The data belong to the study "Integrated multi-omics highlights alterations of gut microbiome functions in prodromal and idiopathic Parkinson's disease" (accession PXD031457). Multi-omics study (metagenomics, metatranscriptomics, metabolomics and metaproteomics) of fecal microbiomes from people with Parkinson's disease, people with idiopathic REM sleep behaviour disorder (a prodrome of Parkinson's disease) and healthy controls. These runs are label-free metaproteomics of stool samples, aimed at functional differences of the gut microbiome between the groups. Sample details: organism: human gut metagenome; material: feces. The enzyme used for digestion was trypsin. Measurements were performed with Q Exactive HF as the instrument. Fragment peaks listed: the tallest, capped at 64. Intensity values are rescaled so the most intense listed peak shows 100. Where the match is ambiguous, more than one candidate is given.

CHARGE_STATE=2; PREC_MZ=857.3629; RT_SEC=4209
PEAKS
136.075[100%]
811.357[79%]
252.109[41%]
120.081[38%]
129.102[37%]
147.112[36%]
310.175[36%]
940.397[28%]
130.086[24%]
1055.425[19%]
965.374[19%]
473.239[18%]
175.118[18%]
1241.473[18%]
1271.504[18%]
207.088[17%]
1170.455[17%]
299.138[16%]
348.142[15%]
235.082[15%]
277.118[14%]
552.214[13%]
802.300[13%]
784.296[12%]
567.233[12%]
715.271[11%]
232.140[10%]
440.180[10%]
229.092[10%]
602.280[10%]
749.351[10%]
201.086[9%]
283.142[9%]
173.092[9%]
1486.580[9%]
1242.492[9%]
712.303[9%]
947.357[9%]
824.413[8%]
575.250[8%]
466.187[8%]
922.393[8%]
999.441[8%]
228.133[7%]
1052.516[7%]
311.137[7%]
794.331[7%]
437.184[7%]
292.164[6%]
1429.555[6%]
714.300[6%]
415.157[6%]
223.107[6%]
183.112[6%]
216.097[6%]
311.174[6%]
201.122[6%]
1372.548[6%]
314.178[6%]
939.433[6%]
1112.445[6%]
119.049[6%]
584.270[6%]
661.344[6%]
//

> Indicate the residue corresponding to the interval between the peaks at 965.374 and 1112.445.
Spacing 147.071 -> phenylalanine (F), residue mass 147.068.

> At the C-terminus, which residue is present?
K, lysine.

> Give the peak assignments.
147.112 [y1 +K]; 310.175 [y2 +Y]; 473.239 [y3 +Y]; 602.280 [y4 +E]; 749.351 [y5 +F]; 999.441 [y7 +SY]; 252.109 [b2 +HN]; 437.184 [b4 +NA]; 552.214 [b5 +D]; 715.271 [b6 +Y]; 802.300 [b7 +S]; 965.374 [b8 +Y]; 1112.445 [b9 +F]; 1241.473 [b10 +E]; 784.296 [b12^2+ +YY]; 129.102 [y1-18]; 130.086 [y1-17]; 292.164 [y2-18]; 584.270 [y4-18]; 235.082 [b2-17]; 348.142 [b3-18]; 947.357 [b8-18]; 229.092 [int(NN)]; 277.118 [int(FE)]; 283.142 [int(YF-28)]; 311.137 [int(YF)]; 415.157 [int(NNAD)]; 440.180 [int(YFE)]; 120.081 [Imm-F]; 136.075 [Imm-Y]

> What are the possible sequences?
HNNADYSYFEYYK (prob. 99%)

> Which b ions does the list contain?
b2, b4, b5, b6, b7, b8, b9, b10 and b12.

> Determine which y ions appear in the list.
y1, y2, y3, y4, y5 and y7.